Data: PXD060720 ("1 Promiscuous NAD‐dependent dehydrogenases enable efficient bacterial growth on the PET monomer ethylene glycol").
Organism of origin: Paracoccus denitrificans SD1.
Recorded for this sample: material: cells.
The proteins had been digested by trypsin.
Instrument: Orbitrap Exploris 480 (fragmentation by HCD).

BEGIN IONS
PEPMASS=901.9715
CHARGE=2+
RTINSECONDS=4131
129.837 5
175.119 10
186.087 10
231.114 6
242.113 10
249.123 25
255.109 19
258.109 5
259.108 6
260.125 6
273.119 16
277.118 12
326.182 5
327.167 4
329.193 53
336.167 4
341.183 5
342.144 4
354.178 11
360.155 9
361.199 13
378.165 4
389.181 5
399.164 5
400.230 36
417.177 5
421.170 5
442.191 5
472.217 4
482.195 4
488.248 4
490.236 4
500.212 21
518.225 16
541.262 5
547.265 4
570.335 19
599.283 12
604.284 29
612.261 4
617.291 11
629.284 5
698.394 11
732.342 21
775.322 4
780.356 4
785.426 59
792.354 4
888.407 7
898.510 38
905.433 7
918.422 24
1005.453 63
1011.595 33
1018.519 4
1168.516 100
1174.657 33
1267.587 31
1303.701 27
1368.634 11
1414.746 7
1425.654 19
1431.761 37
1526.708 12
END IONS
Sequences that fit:
#1 ANSVQEYLISQGIAPGR, probability 0.99
PTMs: none | Calculated mass: 1801.9323 Da | Precursor mass error: -2.1 ppm | Organism: Paracoccus denitrificans | Measured neutral mass: 1801.928 Da | Residues whose order the peaks leave open: A1-N2, G12-I13, P15-G16
Ion assignments:
175.119 → y1
186.087 → b2
255.109 → b3-H2O
258.109 → int. QE
273.119 → b3
329.193 → y3
354.178 → b4-H2O
400.230 → y4
421.170 → int. QEY
570.335 → y6
612.261 → b6-NH3
629.284 → b6
698.394 → y7
775.322 → b7-NH3
785.426 → y8
792.354 → b7
888.407 → b8-NH3
898.510 → y9
905.433 → b8
1011.595 → y10
1018.519 → b9
1174.657 → y11
1303.701 → y12
1431.761 → y13
Probable co-eluting peptide: EFTGTVYSWQGGEWR (2+), giving b2 277.118, y2 361.199, b3 378.165, y4 547.265, y5 604.284, y6 732.342, y7 918.422, y8 1005.453, y9 1168.516, y10 1267.587, y11 1368.634, y12 1425.654, y13 1526.708